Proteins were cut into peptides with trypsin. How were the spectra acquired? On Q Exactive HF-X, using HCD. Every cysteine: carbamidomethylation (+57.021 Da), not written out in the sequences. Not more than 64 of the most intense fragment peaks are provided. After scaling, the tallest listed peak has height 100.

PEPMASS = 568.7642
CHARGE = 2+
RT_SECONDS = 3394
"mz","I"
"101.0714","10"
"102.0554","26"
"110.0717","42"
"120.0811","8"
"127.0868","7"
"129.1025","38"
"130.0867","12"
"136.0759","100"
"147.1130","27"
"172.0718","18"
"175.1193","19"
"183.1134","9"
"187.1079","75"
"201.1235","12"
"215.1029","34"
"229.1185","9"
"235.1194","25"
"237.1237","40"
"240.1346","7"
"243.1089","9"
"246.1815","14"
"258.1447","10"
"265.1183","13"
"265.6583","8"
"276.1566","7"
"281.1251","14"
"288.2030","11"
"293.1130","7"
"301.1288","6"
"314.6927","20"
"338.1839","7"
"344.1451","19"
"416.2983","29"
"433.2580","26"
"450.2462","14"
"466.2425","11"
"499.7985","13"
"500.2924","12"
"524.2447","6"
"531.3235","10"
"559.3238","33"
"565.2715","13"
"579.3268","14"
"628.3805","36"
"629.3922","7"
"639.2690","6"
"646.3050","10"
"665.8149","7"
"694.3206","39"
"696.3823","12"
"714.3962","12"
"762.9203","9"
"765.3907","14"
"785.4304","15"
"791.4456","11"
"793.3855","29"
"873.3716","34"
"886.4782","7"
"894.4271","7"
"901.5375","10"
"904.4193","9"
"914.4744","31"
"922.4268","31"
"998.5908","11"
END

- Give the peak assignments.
  175.1193 → y1 +R
450.2462 → y3 +FQ
565.2715 → y4 +D
694.3206 → y5 +E
793.3855 → y6 +V
922.4268 → y7 +E
215.1029 → b2 +DV
344.1451 → b3 +E
904.4193 → y7-H2O
187.1079 → a2
101.0714 → immonium Q
102.0554 → immonium E
120.0811 → immonium F

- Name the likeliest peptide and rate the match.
  - DVEVEDFQR 99%
Another precursor seems to contribute: RLYPPSAEYPDLRK (3+, m/z 568.97): y1 147.1130, y3 416.2983, b3 433.2580, y4 531.3235, y5 628.3805, b6 714.3962, b7 785.4304, y6 791.4456, b8 914.4744